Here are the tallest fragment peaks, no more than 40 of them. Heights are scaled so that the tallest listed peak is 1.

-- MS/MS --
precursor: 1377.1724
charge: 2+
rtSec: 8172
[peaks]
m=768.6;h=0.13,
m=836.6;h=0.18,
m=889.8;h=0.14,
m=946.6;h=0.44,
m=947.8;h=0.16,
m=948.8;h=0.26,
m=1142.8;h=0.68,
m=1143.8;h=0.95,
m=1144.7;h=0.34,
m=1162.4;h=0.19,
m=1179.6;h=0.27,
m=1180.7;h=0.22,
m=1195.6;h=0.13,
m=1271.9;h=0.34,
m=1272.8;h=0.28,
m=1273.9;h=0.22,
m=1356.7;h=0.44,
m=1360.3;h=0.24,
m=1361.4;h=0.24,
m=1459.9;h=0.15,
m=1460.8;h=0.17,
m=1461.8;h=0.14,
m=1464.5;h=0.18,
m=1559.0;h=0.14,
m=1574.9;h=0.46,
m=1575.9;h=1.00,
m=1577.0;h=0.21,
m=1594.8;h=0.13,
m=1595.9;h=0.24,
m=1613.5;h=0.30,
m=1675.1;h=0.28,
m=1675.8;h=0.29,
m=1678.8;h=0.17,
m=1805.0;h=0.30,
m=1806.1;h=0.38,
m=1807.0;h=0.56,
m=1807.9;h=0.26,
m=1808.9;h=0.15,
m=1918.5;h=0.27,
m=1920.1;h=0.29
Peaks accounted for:
  889.8 y8
  946.6 y9
  1142.8 y11
  1271.9 y12
  1459.9 y14
  1574.9 y15
  1805.0 y17
  836.6 b7
  1179.6 b10
  1807.9 b16
  1594.8 b14-NH3
  947.8 y9 isotope
  1180.7 b10 isotope
  1272.8 y12 isotope
  1460.8 y14 isotope
  1806.1 y17 isotope
  1808.9 b16 isotope
Potential peptides:
1. SENQYDVIMVDSTEPVGPAVNLFTK, probability 0.90
Elemental formula: C121H189N29O42S; Monoisotopic mass: 2752.3266 Da; Intensity explained: 39%; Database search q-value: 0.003; Observed mass: 2752.330 Da; Order not shown by the fragments: S1-V7, M9-V10, S12-T13, P15-V16, P18-K25

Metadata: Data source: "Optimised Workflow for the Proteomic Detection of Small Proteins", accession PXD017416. Source organism: Bacillus subtilis subsp. subtilis str. 168. Recorded for this sample: strain: 168 trp+; material: cells; extract: Lys-C digest; method: LTQ Orbitrap Elite, CID. The spectra were recorded with CID fragmentation. Expect fragment mass errors of up to 0.5 m/z.